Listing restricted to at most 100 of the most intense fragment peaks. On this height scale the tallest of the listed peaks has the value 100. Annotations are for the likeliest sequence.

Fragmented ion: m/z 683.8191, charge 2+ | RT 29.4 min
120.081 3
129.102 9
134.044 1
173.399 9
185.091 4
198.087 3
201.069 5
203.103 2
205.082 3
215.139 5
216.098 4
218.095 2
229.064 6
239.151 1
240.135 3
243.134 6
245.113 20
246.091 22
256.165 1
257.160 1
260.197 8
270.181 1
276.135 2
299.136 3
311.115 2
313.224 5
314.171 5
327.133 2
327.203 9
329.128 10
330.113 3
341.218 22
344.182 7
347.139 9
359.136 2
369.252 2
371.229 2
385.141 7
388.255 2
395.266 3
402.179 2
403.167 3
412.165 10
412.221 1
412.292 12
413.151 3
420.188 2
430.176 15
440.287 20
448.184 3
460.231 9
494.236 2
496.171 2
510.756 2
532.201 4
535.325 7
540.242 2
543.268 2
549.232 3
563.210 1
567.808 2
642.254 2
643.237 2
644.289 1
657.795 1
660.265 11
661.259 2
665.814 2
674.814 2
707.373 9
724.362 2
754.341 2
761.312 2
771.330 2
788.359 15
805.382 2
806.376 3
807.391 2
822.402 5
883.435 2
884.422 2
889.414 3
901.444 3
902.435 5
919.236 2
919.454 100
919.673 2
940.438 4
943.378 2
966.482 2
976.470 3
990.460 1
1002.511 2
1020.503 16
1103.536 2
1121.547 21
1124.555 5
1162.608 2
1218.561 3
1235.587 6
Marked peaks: 260.197 is y2 | 388.255 is y3 | 535.325 is y4 | 707.373 is y6 | 822.402 is y7 | 919.454 is y8 | 460.231 is y8++ | 1020.503 is y9 | 510.756 is y9++ | 1121.547 is y10 | 1235.587 is y11 | 246.091 is b2 | 347.139 is b3 | 448.184 is b4 | 660.265 is b6 | 371.229 is y3-NH3 | 805.382 is y7-NH3 | 901.444 is y8-H2O | 902.435 is y8-NH3 | 1103.536 is y10-H2O | 1218.561 is y11-NH3 | 229.064 is b2-NH3 | 329.128 is b3-H2O | 330.113 is b3-NH3 | 430.176 is b4-H2O | 642.254 is b6-H2O | 643.237 is b6-NH3 | 218.095 is a2 | 674.814 is p-H2O++ | 185.091 is int(TT-H2O) | 198.087 is int(NT-H2O) | 203.103 is int(TT) | 216.098 is int(NT) | 257.160 is int(QK) | 276.135 is int(FQ) | 532.201 is int(PDGDF) | 120.081 is imm. F
Top candidate: MNTTPDGDFQKL - firm
Formula: C58H91N15O21S
Calculated mass: 1365.6235 Da
Precursor error: +0.1 ppm
Bond coverage: 9 of 11
From protein: Pyruvate dehydrogenase E1 component (aceE, A0A0D8FY29)
Protein positions: 368-379
Taxon: Ferrimicrobium acidiphilum
Order taken from the database: G7-D8, K11-L12

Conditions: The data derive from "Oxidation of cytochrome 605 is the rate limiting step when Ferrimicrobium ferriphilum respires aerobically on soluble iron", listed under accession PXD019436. Organism(s): Ferrimicrobium acidiphilum DSM 19497. Proteolytic enzyme: trypsin. The measurements used Orbitrap Fusion as the mass spectrometer and HCD for fragmentation.